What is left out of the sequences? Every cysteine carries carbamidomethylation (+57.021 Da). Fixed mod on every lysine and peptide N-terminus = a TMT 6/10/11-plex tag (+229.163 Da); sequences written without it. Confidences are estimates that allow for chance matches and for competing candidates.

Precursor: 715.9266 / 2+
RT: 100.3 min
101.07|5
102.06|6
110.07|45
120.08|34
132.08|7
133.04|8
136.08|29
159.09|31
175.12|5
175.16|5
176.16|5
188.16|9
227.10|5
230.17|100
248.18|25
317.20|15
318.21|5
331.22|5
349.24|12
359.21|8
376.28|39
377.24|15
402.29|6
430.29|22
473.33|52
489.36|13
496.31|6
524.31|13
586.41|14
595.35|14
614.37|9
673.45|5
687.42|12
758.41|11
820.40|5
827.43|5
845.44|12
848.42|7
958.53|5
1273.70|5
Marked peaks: 120.08 (Imm-F), 136.08 (Imm-Y), 230.17 (cleaved tag), 349.24 (a1+), 376.28 (y1+), 377.24 (b1+), 473.33 (y2+), 496.31 (a2+), 524.31 (b2+), 586.41 (y3+), 595.35 (b3+), 673.45 (y4+), 758.41 (b4+), 827.43 (b5-H2O+), 845.44 (b5+), 958.53 (b6+)
Proposed sequence: FFAYSLPK 99%
Modifications: only the fixed ones | Precursor mass error: +0.8 ppm | Measured neutral mass: 1429.839 Da

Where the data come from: Taxonomy: Canis lupus familiaris. Sample details: material: blood plasma. The enzyme used for digestion was trypsin. The spectra were recorded on Q Exactive Plus.